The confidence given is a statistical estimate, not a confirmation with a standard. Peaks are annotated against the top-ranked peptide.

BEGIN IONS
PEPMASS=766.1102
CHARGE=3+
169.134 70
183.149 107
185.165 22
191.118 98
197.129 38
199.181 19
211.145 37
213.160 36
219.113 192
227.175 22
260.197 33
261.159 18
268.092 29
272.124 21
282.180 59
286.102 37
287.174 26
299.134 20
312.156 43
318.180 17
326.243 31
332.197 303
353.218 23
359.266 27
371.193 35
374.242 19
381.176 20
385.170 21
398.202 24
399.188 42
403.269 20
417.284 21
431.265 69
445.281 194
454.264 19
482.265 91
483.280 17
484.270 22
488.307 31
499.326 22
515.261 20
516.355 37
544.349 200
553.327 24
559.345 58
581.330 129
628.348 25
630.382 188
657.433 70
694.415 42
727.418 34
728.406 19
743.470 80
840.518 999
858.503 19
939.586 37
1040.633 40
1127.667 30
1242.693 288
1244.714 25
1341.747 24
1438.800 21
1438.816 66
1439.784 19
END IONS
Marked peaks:
m/z 260.197: y(2)+
m/z 359.266: y(3)+
m/z 488.307: y(4)+
m/z 559.345: y(5)+
m/z 630.382: y(6)+
m/z 743.470: y(7)+
m/z 840.518: y(8)+
m/z 939.586: y(9)+
m/z 1040.633: y(10)+
m/z 1127.667: y(11)+
m/z 1242.693: y(12)+
m/z 1438.816: y(14)+
m/z 219.113: b(2)+
m/z 332.197: b(3)+
m/z 445.281: b(4)+
m/z 544.349: b(5)+
m/z 657.433: b(6)+
m/z 858.503: b(8)+
m/z 1438.800: b(14)-H2O+
m/z 1439.784: b(14)-NH3+
m/z 191.118: a(2)+
m/z 417.284: a(4)+
m/z 516.355: a(5)+
m/z 169.134: int. PV-CO
m/z 183.149: int. PI-CO
m/z 185.165: int. LV-CO
m/z 197.129: int. PV
m/z 199.181: int. IL-CO
m/z 211.145: int. PI
m/z 213.160: int. LV
m/z 227.175: int. IL
m/z 261.159: int. FI
m/z 272.124: int. AAE
m/z 282.180: int. PIA
m/z 299.134: int. SNP
m/z 312.156: int. PVN(deam)
m/z 326.243: int. ILV
m/z 353.218: int. PIAA
m/z 371.193: int. AAEV
m/z 374.242: int. FIL
m/z 398.202: int. SNPV
m/z 399.188: int. PVN(deam)S
m/z 581.330: int. PIAAEV
Putative IDs: {"AFILVISNPVN(deam)STVPIAAEVLK": "99%"}
Elemental formula: C107H178N24O31 | Error: -0.1 ppm | Backbone bonds with an ion: 17 of 21 | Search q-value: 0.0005 | Residues the ladder does not order: A1-F2, S7-N8, P9-V10, L21-K22

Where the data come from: The material is from Verticillium dahliae JR2. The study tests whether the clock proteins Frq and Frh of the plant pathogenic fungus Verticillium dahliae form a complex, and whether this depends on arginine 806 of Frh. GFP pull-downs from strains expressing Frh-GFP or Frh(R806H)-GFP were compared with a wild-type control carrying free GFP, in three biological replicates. The proteins were cleaved with trypsin. The instrument in this experiment was Q Exactive HF. Processing: isotope clusters collapsed and converted to charge 1; other peaks left as measured.